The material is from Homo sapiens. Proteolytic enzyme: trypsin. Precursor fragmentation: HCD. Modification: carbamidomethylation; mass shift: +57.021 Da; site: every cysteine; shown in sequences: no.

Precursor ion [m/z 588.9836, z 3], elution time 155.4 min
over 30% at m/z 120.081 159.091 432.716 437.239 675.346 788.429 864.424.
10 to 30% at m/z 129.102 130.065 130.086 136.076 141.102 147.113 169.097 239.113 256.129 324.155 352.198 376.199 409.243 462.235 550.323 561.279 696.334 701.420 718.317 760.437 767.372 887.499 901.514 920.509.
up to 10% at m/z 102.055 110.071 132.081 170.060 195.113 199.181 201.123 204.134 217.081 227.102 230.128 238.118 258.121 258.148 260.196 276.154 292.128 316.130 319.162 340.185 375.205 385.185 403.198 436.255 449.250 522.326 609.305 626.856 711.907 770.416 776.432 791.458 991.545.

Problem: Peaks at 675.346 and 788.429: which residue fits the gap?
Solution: Measured gap 113.083 versus residue mass 113.084: a match to leucine or isoleucine (L/I).

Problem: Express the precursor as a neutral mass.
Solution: Using (m/z − 1.00728) × 3, the mass is 1763.929 Da.

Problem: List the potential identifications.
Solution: THLPPELLPASFWEK (very high)

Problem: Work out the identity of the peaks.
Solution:
  147.113 y1 +K
  276.154 y2 +E
  462.235 y3 +W
  609.305 y4 +F
  696.334 y5 +S
  767.372 y6 +A
  864.424 y7 +P
  432.716 y7(2+)
  239.113 b2 +TH
  352.198 b3 +L
  449.250 b4 +P
  675.346 b6 +PE
  788.429 b7 +L
  901.514 b8 +L
  129.102 y1-18
  130.086 y1-17
  258.148 y2-18
  770.416 b7-18
  760.437 a7
  141.102 int. PA-28
  169.097 int. PA
  195.113 int. PP
  227.102 int. PE
  238.118 int. PAS-18
  256.129 int. PAS
  316.130 int. WE
  324.155 int. PPE
  340.185 int. PEL
  403.198 int. PASF
  437.239 int. LPPE
  550.323 int. PPELL
  718.317 int. PASFWE
  102.055 imm E
  110.071 imm H
  120.081 imm F
  159.091 imm W

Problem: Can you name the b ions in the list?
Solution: b2, b3, b4, b6, b7 and b8.

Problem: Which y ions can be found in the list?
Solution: y1, y2, y3, y4, y5, y6 and y7.